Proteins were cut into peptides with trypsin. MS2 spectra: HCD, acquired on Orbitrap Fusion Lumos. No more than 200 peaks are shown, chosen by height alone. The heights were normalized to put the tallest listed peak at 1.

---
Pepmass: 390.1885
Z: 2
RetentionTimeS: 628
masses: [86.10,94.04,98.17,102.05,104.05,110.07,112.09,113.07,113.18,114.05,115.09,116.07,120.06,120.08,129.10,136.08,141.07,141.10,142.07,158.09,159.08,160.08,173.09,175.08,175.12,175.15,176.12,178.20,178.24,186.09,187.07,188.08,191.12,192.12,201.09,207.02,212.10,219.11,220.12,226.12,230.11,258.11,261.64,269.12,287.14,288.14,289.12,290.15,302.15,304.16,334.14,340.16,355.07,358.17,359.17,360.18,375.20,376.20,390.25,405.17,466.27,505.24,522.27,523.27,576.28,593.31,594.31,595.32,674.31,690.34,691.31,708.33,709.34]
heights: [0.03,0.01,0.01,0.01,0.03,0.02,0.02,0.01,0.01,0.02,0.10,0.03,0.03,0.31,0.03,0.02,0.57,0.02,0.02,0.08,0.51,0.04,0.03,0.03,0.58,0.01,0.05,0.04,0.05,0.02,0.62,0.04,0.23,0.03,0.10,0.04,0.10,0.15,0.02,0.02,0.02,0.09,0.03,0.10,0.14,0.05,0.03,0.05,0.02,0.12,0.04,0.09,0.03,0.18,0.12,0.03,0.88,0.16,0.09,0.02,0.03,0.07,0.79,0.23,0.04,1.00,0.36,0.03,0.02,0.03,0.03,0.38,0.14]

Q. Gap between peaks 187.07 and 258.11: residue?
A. Here the gap is 71.04, a match for alanine (A) with its residue mass of 71.04.

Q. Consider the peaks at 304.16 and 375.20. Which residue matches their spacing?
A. Gap: 71.04 | Match: alanine (A) | Residue mass: 71.04

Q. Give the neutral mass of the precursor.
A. Taking the proton mass 1.00728 off the m/z and then multiplying by 2 gives 778.362 Da.

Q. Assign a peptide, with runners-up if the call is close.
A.
#1 ADAFAER [0.99]

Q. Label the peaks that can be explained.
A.
102.05  imm. E
112.09  imm. R-NH3
120.08  imm. F
158.09  y(1)-NH3
159.08  a(2)
160.08  a(2) 13C
173.09  AE-CO internal
175.12  y(1)
176.12  y(1) 13C
187.07  b(2)
188.08  b(2) 13C
191.12  AF-CO internal
192.12  AF-CO internal 13C
201.09  AE internal
219.11  AF internal
220.12  AF internal 13C
230.11  a(3)
258.11  b(3)
261.64  y(4)^2+
287.14  y(2)-NH3
288.14  y(2)-NH3 13C
290.15  AFA internal
304.16  y(2)
334.14  DAF internal
358.17  y(3)-NH3
375.20  y(3)
376.20  y(3) 13C
505.24  y(4)-NH3
522.27  y(4)
523.27  y(4) 13C
576.28  y(5)-NH3
593.31  y(5)
594.31  y(5) 13C
595.32  y(5) 13C2
691.31  y(6)-NH3
708.33  y(6)
709.34  y(6) 13C